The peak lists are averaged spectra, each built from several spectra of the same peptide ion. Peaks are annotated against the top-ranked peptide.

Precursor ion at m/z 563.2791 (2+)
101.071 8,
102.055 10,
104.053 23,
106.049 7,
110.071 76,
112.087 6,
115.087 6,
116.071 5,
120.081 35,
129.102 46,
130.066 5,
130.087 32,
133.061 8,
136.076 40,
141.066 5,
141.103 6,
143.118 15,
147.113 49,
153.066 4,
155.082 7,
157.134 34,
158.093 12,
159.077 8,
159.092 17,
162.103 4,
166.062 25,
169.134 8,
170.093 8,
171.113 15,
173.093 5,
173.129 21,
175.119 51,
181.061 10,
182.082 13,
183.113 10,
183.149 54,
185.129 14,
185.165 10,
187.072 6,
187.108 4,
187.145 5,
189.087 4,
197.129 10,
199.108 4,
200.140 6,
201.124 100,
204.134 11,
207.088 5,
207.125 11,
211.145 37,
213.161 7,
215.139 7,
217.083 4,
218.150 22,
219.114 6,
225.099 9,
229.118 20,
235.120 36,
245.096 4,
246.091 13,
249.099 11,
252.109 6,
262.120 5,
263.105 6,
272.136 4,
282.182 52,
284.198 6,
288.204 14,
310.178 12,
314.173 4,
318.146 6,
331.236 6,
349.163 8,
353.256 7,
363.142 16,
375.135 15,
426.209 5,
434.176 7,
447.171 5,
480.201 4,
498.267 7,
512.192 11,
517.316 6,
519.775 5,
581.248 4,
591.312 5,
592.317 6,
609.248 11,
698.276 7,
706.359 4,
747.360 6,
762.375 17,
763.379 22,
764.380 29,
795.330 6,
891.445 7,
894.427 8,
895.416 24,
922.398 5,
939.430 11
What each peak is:
E immonium	102.055
M immonium	104.053
H immonium	110.071
y1-H2O	129.102
y1-NH3	130.087
y1	147.113
W immonium	159.092
y2-H2O	200.140
y2-NH3	201.124
a2	207.125
y2	218.150
b2	235.120
y3	331.236
b3	349.163
internal-NME	375.135
internal-MEW	447.171
b4	480.201
internal-HNME	512.192
y4	517.316
a5	581.248
b5	609.248
b6	795.330
y7	891.445
Assignment: PHNMEWLAK
Posterior probability: 0.99
Molecular formula: C51H76N14O13S | Matched intensity: 35% | From protein: Glutamate synthase [NADPH] small chain (gltD, P09832) | Protein positions: 403-411 | Species: Escherichia coli | Residues the ladder does not order: P1-H2

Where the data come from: This sample is of Escherichia coli origin. Fragmentation method: HCD.